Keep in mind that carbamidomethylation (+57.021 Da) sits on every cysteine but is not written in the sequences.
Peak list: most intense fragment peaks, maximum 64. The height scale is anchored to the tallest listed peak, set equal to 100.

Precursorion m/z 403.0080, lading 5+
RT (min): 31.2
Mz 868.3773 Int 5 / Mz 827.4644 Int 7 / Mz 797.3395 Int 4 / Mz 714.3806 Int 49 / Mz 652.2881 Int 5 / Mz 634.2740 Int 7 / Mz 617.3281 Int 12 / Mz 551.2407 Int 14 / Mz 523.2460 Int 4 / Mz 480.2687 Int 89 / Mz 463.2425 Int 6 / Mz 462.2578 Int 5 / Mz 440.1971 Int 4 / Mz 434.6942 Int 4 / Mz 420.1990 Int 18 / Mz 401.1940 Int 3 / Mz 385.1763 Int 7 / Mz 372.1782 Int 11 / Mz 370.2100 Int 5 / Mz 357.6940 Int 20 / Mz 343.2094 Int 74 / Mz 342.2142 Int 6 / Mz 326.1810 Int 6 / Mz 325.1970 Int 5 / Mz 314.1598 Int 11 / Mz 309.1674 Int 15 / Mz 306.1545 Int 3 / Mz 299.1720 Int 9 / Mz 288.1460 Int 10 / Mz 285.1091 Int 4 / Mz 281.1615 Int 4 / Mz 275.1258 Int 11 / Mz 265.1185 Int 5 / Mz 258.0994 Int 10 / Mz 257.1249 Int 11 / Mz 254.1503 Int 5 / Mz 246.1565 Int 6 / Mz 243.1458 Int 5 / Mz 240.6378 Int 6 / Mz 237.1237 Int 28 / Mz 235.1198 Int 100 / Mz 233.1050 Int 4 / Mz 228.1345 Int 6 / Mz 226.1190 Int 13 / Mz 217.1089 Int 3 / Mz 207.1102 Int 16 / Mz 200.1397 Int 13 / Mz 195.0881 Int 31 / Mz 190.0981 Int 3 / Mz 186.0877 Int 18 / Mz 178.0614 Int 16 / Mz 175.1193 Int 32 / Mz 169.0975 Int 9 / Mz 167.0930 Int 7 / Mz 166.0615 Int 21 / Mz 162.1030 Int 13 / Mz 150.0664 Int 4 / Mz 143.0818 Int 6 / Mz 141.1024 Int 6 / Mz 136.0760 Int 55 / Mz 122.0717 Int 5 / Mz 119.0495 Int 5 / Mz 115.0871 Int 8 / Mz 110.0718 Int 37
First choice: GHPAGMTYAANILPHHPAR
Conf.: 0.99
Mods: none | Elemental formula: C89H135N29O23S | Calculated mass: 2010.0006 Da | Share of listed intensity explained: 83% | Backbone bonds with an ion: 11 of 18 | Protein: Acid-sensing ion channel 1 (ASIC1, P78348) | Protein positions: 502-520 | Protein's organism: Homo sapiens
Fragment assignments: 175.12 -> y1+; 246.16 -> y2+; 343.21 -> y3+; 480.27 -> y4+; 240.64 -> y4++; 617.33 -> y5+; 309.17 -> y5++; 714.38 -> y6+; 357.69 -> y6++; 827.46 -> y7+; 195.09 -> b2+; 420.20 -> b5+; 551.24 -> b6+; 652.29 -> b7+; 325.20 -> y3-H2O+; 326.18 -> y3-NH3+; 462.26 -> y4-H2O+; 463.24 -> y4-NH3+; 634.27 -> b7-H2O+; 797.34 -> b8-H2O+; 868.38 -> b9-H2O+; 434.69 -> b9-H2O++; 167.09 -> a2+; 523.25 -> a6+; 115.09 -> internal-AA-CO; 141.10 -> internal-PA-CO; 143.08 -> internal-AA; 169.10 -> internal-PA; 186.09 -> internal-AN; 200.14 -> internal-NI-CO; 226.12 -> internal-PAG; 228.13 -> internal-NI; 235.12 -> internal-HP; 237.12 -> internal-TY-CO; 257.12 -> internal-AAN; 265.12 -> internal-TY; 275.13 -> internal-HH; 299.17 -> internal-ANI; 306.15 -> internal-HPA; 370.21 -> internal-AANI; 372.18 -> internal-PHH; 110.07 -> H immonium; 136.08 -> Y immonium

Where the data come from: Species: Homo sapiens. Digestion protease: trypsin. The spectra were recorded with HCD fragmentation.